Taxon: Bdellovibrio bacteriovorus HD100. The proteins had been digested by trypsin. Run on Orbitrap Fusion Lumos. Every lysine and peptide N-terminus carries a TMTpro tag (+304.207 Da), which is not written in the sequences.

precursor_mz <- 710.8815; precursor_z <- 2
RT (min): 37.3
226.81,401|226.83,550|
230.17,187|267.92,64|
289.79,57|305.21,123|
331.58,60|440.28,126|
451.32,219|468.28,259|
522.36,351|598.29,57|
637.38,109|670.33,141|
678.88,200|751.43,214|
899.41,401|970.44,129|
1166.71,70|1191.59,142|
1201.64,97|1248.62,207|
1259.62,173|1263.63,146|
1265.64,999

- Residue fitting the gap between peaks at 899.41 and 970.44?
  Peak-to-peak difference 71.03; matches alanine (A), residue mass 71.04.

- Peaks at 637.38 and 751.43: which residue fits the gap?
  The spacing of 114.05 matches asparagine (N), whose residue mass is 114.04.

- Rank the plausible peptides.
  {"YSDNDAK": "near certain"}

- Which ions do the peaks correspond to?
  {"y1 +K": 451.32, "y2 +A": 522.36, "y3 +D": 637.38, "y4 +N": 751.43, "b1 +Y": 468.28, "b3 +SD": 670.33, "b5 +ND": 899.41, "b6 +A": 970.44, "a1": 440.28, "cleaved tag": 305.21}